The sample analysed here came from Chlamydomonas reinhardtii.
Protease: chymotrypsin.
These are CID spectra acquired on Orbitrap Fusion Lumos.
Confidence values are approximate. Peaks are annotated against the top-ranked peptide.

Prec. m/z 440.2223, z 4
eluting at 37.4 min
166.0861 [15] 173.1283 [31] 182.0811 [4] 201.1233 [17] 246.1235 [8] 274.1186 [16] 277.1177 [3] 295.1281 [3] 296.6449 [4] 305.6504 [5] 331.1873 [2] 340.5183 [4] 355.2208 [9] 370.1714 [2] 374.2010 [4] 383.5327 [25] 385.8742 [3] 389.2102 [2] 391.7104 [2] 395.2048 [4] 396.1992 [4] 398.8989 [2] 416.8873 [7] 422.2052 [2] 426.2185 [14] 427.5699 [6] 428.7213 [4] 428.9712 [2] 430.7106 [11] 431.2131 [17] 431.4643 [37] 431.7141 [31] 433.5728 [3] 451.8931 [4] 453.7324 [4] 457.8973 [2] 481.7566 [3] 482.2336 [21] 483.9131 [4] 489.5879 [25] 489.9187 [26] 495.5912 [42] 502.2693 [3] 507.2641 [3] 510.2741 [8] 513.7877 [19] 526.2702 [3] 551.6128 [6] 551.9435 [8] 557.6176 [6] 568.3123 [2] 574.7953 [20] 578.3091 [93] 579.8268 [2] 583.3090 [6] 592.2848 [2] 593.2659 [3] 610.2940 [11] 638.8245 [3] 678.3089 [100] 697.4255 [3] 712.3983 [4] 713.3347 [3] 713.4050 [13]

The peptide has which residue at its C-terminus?
Y (tyrosine).

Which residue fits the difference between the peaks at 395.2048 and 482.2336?
The residue matching the gap of 87.0288 is serine (S), residue mass 87.0320.

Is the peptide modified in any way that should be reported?
No.

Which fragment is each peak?
495.5912 (y12+++), 383.5327 (b9+++), 482.2336 (y4+), 574.7953 (b9++), 274.1186 (b2+), 426.2185 (b10+++), 610.2940 (y5+), 246.1235 (a2+), 510.2741 (b8++), 557.6176 (y13+++), 305.6504 (y5++), 453.7324 (b7++), 296.6449 (y5-H2O++), 340.5183 (b8+++), 182.0811 (y1+), 395.2048 (y3+), 526.2702 (b13+++), 507.2641 (b12+++), 593.2659 (y5-NH3+), 638.8245 (b10++), 457.8973 (y11+++), 389.2102 (b6++), 592.2848 (y5-H2O+), 370.1714 (y6++)

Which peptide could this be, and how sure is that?
SWLPRHELEQSRGY 99%

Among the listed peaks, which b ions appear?
b2, b6, b7, b8, b9, b10, b12 and b13.